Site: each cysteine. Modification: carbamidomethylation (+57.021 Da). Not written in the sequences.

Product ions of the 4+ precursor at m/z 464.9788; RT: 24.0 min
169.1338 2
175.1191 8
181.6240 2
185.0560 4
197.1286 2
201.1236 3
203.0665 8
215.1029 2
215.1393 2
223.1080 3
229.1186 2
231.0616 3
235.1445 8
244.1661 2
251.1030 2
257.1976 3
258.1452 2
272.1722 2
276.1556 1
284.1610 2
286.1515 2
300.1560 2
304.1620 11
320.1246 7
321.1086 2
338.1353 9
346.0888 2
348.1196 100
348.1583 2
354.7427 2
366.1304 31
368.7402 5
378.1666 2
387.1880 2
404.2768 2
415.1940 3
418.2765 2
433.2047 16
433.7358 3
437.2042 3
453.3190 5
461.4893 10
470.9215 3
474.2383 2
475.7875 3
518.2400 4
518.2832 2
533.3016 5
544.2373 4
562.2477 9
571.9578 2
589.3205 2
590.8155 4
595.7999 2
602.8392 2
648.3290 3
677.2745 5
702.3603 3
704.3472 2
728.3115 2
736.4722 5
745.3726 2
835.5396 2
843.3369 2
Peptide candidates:
* KKPVPSVVDDDDEEER (confidence 99%)
Formula: C77H125N21O32; Calculated monoisotopic mass: 1855.8800 Da; Precursor mass error: +3.3 ppm; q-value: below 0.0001; Neutral mass: 1855.886 Da; Order not shown by the fragments: P3-V4, P5-V7
Peak labels: [(433.2047, "y3"), (304.1620, "y2"), (562.2477, "y4"), (175.1191, "y1"), (533.3016, "b10^2"), (453.3190, "b4"), (677.2745, "y5"), (736.4722, "b7"), (368.7402, "b7^2"), (544.2373, "y4-18"), (590.8155, "b11^2"), (415.1940, "y3-18"), (475.7875, "b9^2"), (648.3290, "b12^2"), (257.1976, "b2"), (286.1515, "y2-18"), (418.2765, "b8^2"), (284.1610, "internal VPS"), (835.5396, "b8"), (346.0888, "internal DDD")]

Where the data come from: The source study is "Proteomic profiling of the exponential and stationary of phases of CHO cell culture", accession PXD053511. Sample organism: Cricetulus griseus. Sample conditions: strain: CHO-K1GS (non-antibody producing); material: cell pellet; medium: CD FortiCHO with 4 mM L-glutamine; treatment: cycloheximide before harvest; dose: 100 µg/ml for 5 min; time: 96 h (exponential phase). Protease for the digest: trypsin. MS/MS on Orbitrap Eclipse, fragmentation by HCD.